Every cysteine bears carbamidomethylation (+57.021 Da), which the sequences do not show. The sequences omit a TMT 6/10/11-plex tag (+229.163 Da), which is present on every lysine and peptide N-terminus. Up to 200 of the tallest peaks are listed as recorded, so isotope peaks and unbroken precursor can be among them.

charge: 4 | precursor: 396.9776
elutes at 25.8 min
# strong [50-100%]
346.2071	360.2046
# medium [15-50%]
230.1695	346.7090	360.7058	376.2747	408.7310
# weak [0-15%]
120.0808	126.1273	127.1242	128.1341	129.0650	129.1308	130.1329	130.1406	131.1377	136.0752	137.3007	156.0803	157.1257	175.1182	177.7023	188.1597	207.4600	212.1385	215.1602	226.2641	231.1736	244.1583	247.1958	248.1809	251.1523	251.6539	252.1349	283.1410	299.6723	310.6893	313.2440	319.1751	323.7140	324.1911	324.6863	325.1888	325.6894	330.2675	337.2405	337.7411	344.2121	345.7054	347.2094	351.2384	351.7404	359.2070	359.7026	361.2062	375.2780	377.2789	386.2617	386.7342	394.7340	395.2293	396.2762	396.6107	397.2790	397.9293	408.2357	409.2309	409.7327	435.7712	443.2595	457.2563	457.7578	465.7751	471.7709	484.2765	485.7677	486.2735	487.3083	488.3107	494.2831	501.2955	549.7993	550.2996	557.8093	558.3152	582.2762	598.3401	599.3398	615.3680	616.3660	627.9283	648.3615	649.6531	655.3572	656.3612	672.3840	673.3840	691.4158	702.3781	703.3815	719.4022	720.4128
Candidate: RDFAPPGQQ[Ammonia-loss]K, 0.80; RDFAPPGQ[Ammonia-loss]QK, 0.10
The doubt is over which residue is modified.
Protein's organism: Homo sapiens | Precursor neutral mass: 1583.881 Da
Assigned peaks, taking the likeliest candidate:
376.2747  y1
487.3083  y2
244.1583  y2^2
615.3680  y3
672.3840  y4
501.2955  b2
251.1523  b2^2
648.3615  b3
324.6863  b3^2
719.4022  b4
360.2046  b4^2
408.7310  b5^2
457.2563  b6^2
485.7677  b7^2
549.7993  b8^2
598.3401  y3-NH3
299.6723  y3-NH3^2
655.3572  y4-NH3
484.2765  b2-NH3
702.3781  b4-NH3
252.1349  int(PPG)
283.1410  int(PGQ)
120.0808  F immonium
230.1695  tag ion
126.1273  reporter ion
127.1242  reporter ion
128.1341  reporter ion
129.1308  reporter ion
130.1329  reporter ion
130.1406  reporter ion
131.1377  reporter ion
231.1736  tag ion isotope
251.6539  b2^2 isotope
325.1888  b3^2 isotope
325.6894  b3^2 2nd isotope
360.7058  b4^2 isotope
361.2062  b4^2 2nd isotope
377.2789  y1 isotope
409.2309  b5^2 isotope
409.7327  b5^2 2nd isotope
457.7578  b6^2 isotope
486.2735  b7^2 isotope
488.3107  y2 isotope
550.2996  b8^2 isotope
599.3398  y3-NH3 isotope
616.3660  y3 isotope
656.3612  y4-NH3 isotope
673.3840  y4 isotope
703.3815  b4-NH3 isotope

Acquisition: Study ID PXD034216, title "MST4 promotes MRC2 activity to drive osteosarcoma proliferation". The sample was taken from Homo sapiens. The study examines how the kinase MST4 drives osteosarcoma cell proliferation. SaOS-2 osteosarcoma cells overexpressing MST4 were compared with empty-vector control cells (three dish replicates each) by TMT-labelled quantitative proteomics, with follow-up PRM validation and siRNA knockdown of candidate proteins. Conditions of this sample: strain: SaOS-2; material: osteosarcoma cells; tmt mix: MST4 overexpression and empty vector control, three replicates each. The proteins had been digested by trypsin. These are HCD spectra acquired on Orbitrap Fusion.